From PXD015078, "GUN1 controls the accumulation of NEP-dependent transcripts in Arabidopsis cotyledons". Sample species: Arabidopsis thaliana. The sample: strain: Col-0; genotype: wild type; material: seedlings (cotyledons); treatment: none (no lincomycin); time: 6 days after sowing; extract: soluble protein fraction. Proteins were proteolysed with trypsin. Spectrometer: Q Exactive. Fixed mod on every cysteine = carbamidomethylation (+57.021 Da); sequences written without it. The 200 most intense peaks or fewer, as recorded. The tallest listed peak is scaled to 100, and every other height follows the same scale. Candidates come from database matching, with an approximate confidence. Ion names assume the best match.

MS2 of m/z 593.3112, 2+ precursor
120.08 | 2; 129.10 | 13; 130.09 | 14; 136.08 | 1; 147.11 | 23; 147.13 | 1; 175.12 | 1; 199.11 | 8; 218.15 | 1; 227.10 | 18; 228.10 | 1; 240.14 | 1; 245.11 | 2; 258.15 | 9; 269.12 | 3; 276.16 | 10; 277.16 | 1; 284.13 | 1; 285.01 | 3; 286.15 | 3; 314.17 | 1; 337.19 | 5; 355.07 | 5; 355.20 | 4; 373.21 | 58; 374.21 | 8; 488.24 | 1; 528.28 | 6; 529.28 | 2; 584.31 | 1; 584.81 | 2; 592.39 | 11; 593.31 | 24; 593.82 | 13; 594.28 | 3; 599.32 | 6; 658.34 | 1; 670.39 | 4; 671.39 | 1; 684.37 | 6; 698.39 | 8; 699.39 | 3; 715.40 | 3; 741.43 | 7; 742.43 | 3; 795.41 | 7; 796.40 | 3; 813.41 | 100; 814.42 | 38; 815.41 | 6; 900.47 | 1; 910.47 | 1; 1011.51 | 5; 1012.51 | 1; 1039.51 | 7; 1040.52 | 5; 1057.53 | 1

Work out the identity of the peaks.
147.11 -> y1, 276.16 -> y2, 373.21 -> y3, 488.24 -> y4, 658.34 -> y6, 900.47 -> y8, 286.15 -> b2, 528.28 -> b4, 599.32 -> b5, 698.39 -> b6, 813.41 -> b7, 910.47 -> b8, 1039.51 -> b9, 129.10 -> y1-H2O, 130.09 -> y1-NH3, 258.15 -> y2-H2O, 355.20 -> y3-H2O, 269.12 -> b2-NH3, 795.41 -> b7-H2O, 670.39 -> a6, 1011.51 -> a9, 584.31 -> precursor-H2O++, 593.31 -> precursor++, 199.11 -> int(PE-CO), 227.10 -> int(PE), 314.17 -> int(IEA), 228.10 -> int(PE) isotope, 277.16 -> y2 isotope, 374.21 -> y3 isotope, 529.28 -> b4 isotope, 584.81 -> precursor-H2O++ isotope, 593.82 -> precursor++ isotope, 671.39 -> a6 isotope, 699.39 -> b6 isotope, 814.42 -> b7 isotope, 815.41 -> b7 2nd isotope, 1012.51 -> a9 isotope, 1040.52 -> b9 isotope

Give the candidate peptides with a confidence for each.
ERIEAVDPEK
Conf.: 99%

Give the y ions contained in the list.
y1, y2, y3, y4, y6 and y8.

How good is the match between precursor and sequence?
Theory gives m/z 593.3091; the error is then +3.5 ppm.

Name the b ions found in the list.
b2, b4, b5, b6, b7, b8 and b9.

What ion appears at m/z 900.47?
The ion y8 accounts for m/z 900.47: the last 8 residues (IEAVDPEK), charge 1+.